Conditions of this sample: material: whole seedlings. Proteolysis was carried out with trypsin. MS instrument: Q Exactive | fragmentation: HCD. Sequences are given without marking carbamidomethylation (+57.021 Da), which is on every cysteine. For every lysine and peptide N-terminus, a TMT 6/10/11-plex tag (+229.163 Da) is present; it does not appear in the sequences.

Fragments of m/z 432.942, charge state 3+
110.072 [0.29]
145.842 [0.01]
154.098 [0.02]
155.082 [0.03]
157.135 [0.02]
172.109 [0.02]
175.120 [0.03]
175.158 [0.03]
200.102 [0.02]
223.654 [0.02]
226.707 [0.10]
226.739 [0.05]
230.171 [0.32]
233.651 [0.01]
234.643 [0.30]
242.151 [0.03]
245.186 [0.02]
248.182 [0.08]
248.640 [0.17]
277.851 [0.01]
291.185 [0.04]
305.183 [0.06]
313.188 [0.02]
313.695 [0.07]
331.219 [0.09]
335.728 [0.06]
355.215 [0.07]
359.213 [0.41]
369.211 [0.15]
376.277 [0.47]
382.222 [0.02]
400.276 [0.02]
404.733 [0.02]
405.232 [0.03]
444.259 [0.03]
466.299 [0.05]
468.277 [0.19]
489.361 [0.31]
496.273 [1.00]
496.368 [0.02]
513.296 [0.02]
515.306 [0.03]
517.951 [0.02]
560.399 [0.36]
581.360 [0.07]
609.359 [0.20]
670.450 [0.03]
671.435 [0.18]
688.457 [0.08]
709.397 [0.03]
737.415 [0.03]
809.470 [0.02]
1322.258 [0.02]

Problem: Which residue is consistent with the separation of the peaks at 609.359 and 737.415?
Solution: It works out to 128.056, which fits glutamine (Q) (residue mass 128.059).

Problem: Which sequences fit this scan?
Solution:
* EHLQALK - 99%

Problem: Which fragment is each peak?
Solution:
- imm. H, 110.072
- int. QA-CO, 172.109
- int. QA, 200.102
- intact tag, 230.171
- int. LQ, 242.151
- y2^2, 245.186
- b2^2, 248.640
- b3^2, 305.183
- int. LQA, 313.188
- a1, 331.219
- b1, 359.213
- b4^2, 369.211
- y1, 376.277
- b5^2, 404.733
- a2, 468.277
- y2, 489.361
- b2, 496.273
- y3, 560.399
- a3, 581.360
- b3, 609.359
- y4-H2O, 670.450
- y4-NH3, 671.435
- y4, 688.457
- b4, 737.415

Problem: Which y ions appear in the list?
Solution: y1, y2, y3 and y4.